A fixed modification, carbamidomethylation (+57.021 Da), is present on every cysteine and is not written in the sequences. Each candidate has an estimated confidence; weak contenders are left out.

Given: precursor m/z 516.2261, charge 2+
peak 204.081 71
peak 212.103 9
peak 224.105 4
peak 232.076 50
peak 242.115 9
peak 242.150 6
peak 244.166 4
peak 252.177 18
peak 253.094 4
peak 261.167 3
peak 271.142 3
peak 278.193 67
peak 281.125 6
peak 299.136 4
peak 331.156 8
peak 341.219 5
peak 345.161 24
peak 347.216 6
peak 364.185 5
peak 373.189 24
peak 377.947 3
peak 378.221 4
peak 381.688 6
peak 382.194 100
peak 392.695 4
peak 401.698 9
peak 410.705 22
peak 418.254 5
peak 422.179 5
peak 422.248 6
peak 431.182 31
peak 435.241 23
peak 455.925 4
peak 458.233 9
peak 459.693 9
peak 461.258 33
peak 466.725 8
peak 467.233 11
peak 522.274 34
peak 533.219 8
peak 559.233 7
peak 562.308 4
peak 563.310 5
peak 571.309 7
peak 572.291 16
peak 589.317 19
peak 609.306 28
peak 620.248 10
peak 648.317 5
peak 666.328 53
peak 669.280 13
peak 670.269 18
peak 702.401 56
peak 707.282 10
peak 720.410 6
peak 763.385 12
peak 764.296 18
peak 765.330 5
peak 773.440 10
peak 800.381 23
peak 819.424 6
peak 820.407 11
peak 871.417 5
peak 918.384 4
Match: CALQNS[Phospho]PR[Label:13C(6)]
Certainty: confident
Not ruled out: none
PTMs: phosphorylation on S6 and a heavy SILAC label on R8; Formula: C31[13C]6H65N14O16PS; Matched intensity: 41%; Bond coverage: 5 of 7; From protein: Terminal uridylyltransferase 4 (TUT4, Q5TAX3); Protein's organism: Homo sapiens; Neutral mass: 1030.438 Da; Order not shown by the fragments: N5-S6, P7-R8
Annotation:
- y2, 278.19
- y4, 559.23
- y6, 800.38
- y7, 871.42
- b2, 232.08
- b3, 345.16
- y2-NH3, 261.17
- y3-H3PO4, 347.22
- y4-H3PO4, 461.26
- y5-H3PO4, 589.32
- y5-H2O, 669.28
- y5-NH3, 670.27
- y6-H3PO4, 702.40
- y7-H3PO4, 773.44
- a2, 204.08
- internal LQ, 242.15

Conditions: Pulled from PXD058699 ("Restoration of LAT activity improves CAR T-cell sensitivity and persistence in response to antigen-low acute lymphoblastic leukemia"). Sample organism: Homo sapiens. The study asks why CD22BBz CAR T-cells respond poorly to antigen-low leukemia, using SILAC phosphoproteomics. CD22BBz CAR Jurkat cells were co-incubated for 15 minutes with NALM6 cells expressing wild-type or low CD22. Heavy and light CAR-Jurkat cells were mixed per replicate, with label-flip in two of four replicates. SDS/TCEP lysis, SP3 digestion with Lys-C/trypsin, TiO2 then Fe-NTA phosphopeptide enrichment, high-pH C18 fractionation into 12 concatenated fractions; SILAC (light/medium/heavy) analysed on Q Exactive HF-X. Sample conditions: strain: Jurkat (CD22BBz CAR clone) co-incubated with NALM6; material: cells; time: 15 min co-incubation; extract: phosphopeptides (TiO2 and Fe-NTA enrichment); fraction: high pH fraction 11. Cleavage enzyme: trypsin. Mass spectrometer Q Exactive HF-X, fragmentation HCD.